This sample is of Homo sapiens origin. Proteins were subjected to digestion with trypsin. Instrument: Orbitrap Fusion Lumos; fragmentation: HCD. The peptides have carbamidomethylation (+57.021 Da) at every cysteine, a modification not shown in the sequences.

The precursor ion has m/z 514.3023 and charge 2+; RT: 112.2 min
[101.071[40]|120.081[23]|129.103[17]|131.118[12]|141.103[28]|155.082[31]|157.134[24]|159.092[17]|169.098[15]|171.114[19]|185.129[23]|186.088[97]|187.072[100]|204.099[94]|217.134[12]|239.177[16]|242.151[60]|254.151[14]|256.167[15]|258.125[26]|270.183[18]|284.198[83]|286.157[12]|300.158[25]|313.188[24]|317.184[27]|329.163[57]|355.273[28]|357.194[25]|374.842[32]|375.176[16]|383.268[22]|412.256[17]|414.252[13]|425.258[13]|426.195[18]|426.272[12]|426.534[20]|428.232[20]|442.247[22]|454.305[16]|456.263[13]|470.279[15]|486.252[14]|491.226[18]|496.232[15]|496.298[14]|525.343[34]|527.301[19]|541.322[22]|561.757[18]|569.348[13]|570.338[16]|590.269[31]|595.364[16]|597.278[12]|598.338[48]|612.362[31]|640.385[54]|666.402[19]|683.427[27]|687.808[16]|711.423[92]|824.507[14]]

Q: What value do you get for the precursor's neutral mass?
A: Take the m/z, subtract 1.00728, multiply what remains by 2, and you get 1026.590 Da.

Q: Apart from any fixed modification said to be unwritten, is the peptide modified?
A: Negative.

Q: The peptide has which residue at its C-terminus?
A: Glycine, written G.

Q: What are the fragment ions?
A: y2 at 204.099 | y3 at 317.184 | b2 at 171.114 | b3 at 284.198 | b4 at 383.268 | b5 at 569.348 | b6 at 640.385 | b7 at 711.423 | b8 at 824.507 | y2-H2O at 186.088 | y2-NH3 at 187.072 | y3-NH3 at 300.158 | a4 at 355.273 | a7 at 683.427 | int(AAL) at 256.167 | int(GLV) at 270.183 | int(ALQ) at 313.188 | int(WAA) at 329.163 | int(VWA) at 357.194 | int(VWAA) at 428.232 | int(WAAL) at 442.247 | int(GLVW) at 456.263 | int(LVWA) at 470.279 | Imm-Q at 101.071 | Imm-W at 159.092

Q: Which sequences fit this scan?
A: LGLVWAALQG (confident, 99%)

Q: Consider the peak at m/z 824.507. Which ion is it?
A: The peak at m/z 824.507 belongs to b8, i.e. the first 8 residues (LGLVWAAL), charge 1+.

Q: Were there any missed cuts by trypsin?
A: None present.

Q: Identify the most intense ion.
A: m/z 187.072 = y2-NH3; the last 2 residues (QG), charge 1+ after loss of ammonia.

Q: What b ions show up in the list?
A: b2, b3, b4, b5, b6, b7 and b8.